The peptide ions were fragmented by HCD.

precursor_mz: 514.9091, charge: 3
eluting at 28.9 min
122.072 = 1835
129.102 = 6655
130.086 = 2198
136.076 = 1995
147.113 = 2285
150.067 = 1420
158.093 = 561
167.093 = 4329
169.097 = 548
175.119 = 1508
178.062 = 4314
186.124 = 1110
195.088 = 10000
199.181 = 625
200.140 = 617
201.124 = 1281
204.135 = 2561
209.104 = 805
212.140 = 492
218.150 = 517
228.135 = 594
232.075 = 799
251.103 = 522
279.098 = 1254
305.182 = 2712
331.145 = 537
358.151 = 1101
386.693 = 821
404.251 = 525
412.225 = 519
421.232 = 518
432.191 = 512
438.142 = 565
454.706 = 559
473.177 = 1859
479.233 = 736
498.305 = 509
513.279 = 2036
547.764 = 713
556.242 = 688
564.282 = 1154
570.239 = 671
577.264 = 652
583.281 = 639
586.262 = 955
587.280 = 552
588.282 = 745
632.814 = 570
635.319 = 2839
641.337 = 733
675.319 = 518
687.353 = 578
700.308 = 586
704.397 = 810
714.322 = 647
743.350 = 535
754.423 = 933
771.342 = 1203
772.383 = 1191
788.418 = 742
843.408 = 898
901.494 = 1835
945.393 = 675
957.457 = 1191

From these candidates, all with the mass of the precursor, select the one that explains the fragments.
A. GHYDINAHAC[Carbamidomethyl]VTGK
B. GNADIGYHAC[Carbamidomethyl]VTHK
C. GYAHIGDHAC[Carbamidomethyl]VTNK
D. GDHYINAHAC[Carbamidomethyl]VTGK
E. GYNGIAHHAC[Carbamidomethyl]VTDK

Option A.

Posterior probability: 99%
Peak labels:
mz,ion
195.088,b2
129.102,y1-H2O
167.093,a2
635.319,y6
305.182,y3
204.135,y2
147.113,y1
130.086,y1-NH3
136.076,immonium Y
473.177,b4
201.124,internal VT
279.098,internal YD
771.342,b7
957.457,y9
772.383,y7
564.282,y5
186.124,y2-H2O
358.151,b3
586.262,b5
843.408,y8
386.693,y7++
209.104,internal AH
232.075,internal AC[Carbamidomethyl]
479.233,y9++
570.239,b10++
200.140,internal IN-CO
228.135,internal IN
700.308,b6
454.706,b8++
331.145,internal AC[Carbamidomethyl]V
743.350,y13++
404.251,y4
251.103,internal YD-CO
432.191,internal AC[Carbamidomethyl]VT